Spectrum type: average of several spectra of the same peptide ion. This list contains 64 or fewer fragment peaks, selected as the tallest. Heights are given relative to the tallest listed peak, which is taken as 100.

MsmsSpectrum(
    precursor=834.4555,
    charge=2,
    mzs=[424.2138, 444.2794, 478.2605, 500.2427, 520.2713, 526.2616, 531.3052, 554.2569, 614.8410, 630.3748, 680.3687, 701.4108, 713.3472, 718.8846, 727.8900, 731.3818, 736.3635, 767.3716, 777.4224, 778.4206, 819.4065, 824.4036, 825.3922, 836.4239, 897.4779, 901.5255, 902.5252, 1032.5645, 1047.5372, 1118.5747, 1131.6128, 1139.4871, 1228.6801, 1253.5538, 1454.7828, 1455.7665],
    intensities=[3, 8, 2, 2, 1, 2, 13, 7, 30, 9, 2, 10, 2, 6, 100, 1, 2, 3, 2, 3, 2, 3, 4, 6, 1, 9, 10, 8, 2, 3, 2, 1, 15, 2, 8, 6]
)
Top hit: NVPEPVMSLAVSPISK
Estimated confidence: almost certain
Elemental formula: C74H126N18O23S
Backbone bonds with an ion: 10 of 15
Ion assignments: y(4) 444.28; y(5) 531.31; y(6) 630.37; y(7) 701.41; y(9) 901.53; y(10) 1032.56; y(11) 1131.61; y(12) 1228.68; y(12)^2 614.84; y(14) 1454.78; y(14)^2 727.89; y(15)^2 777.42; b(7) 767.37; y(14)-H2O^2 718.88; int. PEPVM 554.26; y(9) 13C 902.53; y(14) 13C 1455.77

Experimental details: The origin of the sample is Zea mays. Peptides were fragmented with CID.